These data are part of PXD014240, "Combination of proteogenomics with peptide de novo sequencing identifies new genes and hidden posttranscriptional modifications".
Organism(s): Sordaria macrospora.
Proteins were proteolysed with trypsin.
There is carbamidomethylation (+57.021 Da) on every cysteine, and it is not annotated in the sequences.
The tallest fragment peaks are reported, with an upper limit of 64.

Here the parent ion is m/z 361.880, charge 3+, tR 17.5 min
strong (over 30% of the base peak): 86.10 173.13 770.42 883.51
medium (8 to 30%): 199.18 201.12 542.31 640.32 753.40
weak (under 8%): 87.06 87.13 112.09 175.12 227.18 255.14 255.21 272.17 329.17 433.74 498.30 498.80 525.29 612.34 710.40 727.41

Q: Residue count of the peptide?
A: 9 amino acid residues.

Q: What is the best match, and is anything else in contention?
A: SLIIDRNPR
Assignment confidence: 99%

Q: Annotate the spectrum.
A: {"y1": 175.12, "y2": 272.17, "y5++": 329.17, "y6": 770.42, "y7": 883.51, "y8++": 498.80, "b2": 201.12, "b5": 542.31, "y2-NH3": 255.14, "y4-NH3": 525.29, "y5-NH3": 640.32, "y6-NH3": 753.40, "y7-NH3++": 433.74, "a2": 173.13, "int(LI-CO)": 199.18, "int(LI)": 227.18, "int(IIDR)": 498.30, "imm(L/I)": 86.10, "imm(N)": 87.06, "imm(R-NH3)": 112.09}

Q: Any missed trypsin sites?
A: Missed after R6; count 1.

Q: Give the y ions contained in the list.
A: y1, y2, y5, y6, y7 and y8.

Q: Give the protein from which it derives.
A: FAD/NAD(P)-binding domain-containing protein (SMACR_05687, A0A8S8ZW16), residues 245 to 253.